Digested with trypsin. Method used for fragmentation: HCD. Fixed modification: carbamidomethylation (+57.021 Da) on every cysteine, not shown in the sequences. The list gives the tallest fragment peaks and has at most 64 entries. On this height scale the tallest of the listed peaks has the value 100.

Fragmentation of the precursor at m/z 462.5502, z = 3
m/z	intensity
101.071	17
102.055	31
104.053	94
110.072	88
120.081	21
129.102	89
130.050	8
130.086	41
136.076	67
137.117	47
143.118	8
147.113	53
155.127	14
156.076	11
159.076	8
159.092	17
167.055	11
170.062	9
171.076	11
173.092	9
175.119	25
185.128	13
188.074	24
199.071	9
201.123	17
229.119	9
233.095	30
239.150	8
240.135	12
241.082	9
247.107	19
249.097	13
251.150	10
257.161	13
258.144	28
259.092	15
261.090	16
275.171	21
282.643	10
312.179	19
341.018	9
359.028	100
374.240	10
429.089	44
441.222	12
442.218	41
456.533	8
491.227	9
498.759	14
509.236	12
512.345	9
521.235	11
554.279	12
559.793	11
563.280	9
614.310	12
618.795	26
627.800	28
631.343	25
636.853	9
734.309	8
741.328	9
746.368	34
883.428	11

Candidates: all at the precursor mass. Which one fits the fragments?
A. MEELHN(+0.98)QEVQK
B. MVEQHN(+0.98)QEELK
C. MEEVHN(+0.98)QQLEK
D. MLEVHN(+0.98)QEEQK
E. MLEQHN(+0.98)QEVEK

Select A (MEELHN(+0.98)QEVQK). Looking at matched b and y ions, we get 11 for A, 2 for B, 5 for C, 3 for D and 2 for E.

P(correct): 0.95
Peak identities:
ion	m/z
y1	147.113
y2	275.171
y3	374.240
y5	631.343
y6	746.368
y7	883.428
y7++	442.218
y8++	498.759
y9++	563.280
y10++	627.800
b2	261.090
y1-H2O	129.102
y1-NH3	130.086
y2-H2O	257.161
y2-NH3	258.144
y5-NH3	614.310
y9-H2O++	554.279
y10-H2O++	618.795
a2	233.095
internal EV-CO	201.123
internal EV	229.119
internal EE-H2O	241.082
internal LH	251.150
internal EE	259.092
internal EELH	509.236
imm. Q	101.071
imm. E	102.055
imm. M	104.053
imm. H	110.072